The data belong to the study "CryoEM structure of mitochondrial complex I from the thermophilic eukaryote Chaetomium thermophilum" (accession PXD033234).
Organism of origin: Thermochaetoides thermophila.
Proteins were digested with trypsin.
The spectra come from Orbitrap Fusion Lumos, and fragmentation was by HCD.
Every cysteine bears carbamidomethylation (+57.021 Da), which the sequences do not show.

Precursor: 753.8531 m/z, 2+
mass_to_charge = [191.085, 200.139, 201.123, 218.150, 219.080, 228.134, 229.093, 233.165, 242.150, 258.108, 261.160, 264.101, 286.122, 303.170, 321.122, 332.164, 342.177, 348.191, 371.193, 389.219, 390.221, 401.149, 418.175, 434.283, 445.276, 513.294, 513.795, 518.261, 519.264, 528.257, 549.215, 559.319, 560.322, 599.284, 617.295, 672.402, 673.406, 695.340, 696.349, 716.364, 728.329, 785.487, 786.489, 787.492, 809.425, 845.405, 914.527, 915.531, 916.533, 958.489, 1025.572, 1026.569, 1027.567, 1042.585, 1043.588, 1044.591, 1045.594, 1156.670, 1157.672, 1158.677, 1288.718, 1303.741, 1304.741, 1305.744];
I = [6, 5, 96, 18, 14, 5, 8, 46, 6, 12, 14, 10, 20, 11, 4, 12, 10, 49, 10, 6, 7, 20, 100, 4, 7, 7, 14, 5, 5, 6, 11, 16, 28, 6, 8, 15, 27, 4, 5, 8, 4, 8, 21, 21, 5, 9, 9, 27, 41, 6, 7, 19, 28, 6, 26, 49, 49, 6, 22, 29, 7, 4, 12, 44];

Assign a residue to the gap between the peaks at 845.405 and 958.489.
The interval measures 113.084 and matches leucine or isoleucine (L/I), residue mass 113.084.

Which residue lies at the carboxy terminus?
Asparagine, i.e. N.

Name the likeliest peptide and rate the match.
SMIVDAVELMPGMN
How sure: 0.99

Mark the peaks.
191.09 a2, 219.08 b2, 264.10 y2, 321.12 y3, 332.16 b3, 401.15 y4-NH3, 418.18 y4, 549.22 y5, 599.28 b6-H2O, 617.30 b6, 716.36 b7, 845.41 b8, 958.49 b9

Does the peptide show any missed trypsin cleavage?
None present.

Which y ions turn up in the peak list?
y2, y3, y4 and y5.

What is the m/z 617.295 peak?
The ion at m/z 617.295 is b6, corresponding to the first 6 residues (SMIVDA), charge 1+.